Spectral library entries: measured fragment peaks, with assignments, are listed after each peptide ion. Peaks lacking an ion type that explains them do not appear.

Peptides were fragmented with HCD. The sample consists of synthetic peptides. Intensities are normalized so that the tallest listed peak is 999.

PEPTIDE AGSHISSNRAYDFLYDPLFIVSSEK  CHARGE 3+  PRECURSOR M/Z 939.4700
110.0715 855 H immonium
120.0808 999 F immonium
129.1024 558 y1-H2O
130.0854 196 y1-NH3
136.0762 644 Y immonium
147.1125 329 y1
183.1492 596 internal-PL-CO
185.0910 152 internal-DP-CO
197.1026 182 internal-SH-CO
211.1441 567 internal-PL
213.0853 127 internal-DP
223.1541 177 internal-HI-CO
225.0972 208 internal-SH
233.1646 297 internal-FL-CO
251.1485 128 internal-HI
258.1447 318 y2-H2O
261.1594 294 internal-FL
276.1543 174 y2
325.1615 558 a4
335.1443 239 b4-H2O
353.1566 831 b4
358.2131 547 internal-PLF
363.1863 350 y3
438.2429 375 a5
450.2196 688 y4
466.2430 357 b5
471.2944 200 internal-PLFI
473.2354 146 internal-DPLF
549.2897 435 y5
621.2845 158 b12-H2O++
630.2902 825 b12++
662.3631 185 y6
703.8263 475 b13++
760.3683 388 b14++
809.4332 194 y7
899.4163 536 b16++
922.5215 118 y8
1019.5854 318 y9
1259.5815 472 b12
1406.6434 130 b13
How sure: firm